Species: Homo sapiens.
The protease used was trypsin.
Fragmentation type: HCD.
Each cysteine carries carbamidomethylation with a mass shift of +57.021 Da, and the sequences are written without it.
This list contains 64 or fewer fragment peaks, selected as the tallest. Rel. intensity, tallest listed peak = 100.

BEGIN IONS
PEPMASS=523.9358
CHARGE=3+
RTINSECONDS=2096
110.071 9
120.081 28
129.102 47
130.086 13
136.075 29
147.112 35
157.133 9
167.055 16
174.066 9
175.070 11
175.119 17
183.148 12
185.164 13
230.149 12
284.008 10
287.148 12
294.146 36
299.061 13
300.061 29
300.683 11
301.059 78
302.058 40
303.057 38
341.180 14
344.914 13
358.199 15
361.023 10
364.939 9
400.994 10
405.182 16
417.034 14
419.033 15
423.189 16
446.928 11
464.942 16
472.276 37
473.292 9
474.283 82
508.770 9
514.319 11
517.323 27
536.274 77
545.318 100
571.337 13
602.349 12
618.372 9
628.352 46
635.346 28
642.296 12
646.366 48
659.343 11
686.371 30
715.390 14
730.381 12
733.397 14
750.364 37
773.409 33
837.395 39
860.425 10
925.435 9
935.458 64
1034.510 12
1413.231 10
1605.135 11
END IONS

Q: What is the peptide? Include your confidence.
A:
#1 RLGFATSSDVIEM[Oxidation]K (almost certain, 99%)

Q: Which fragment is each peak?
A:
120.081,F immonium
129.102,y1-18
130.086,y1-17
147.112,y1
175.070,int(SS)
230.149,y2-64
294.146,y2
358.199,b7-18^2
405.182,y3-18
423.189,y3
472.276,y4-64
474.283,b4
508.770,b10-18^2
517.323,a5
536.274,y4
545.318,b5
618.372,a6
628.352,b6-18
635.346,y5
642.296,y12-17^2
646.366,b6
686.371,y6-64
715.390,b7-18
733.397,b7
750.364,y6
837.395,y7
935.458,b9
1034.510,b10

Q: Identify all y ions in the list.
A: y1, y2, y3, y4, y5, y6 and y7.